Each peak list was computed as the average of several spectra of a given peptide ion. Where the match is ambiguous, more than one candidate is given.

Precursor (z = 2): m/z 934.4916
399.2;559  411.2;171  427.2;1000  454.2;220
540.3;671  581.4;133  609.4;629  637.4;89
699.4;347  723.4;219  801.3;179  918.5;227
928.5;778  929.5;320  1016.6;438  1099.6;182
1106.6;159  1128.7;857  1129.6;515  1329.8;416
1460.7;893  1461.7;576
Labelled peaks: 699.4 [y6+], 928.5 [y9+ +GAT], 1128.7 [y11+ +LS], 427.2 [b4+], 540.3 [b5+ +I], 609.4 [b6-H2O+], 723.4 [b7-NH3+], 399.2 [a4+], 929.5 [y9+ isotope], 1129.6 [y11+ isotope]
Possible identities:
- Q(-17.03)SDLISILSGATAPEQVR, probability 0.90
Calculated monoisotopic mass: 1866.9687 Da
Share of listed intensity explained: 62%
Cleavages seen: 5 of 17

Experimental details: The sample material stems from Escherichia coli. Fragmentation | HCD. MS2 resolution: low (0.5 m/z tolerance).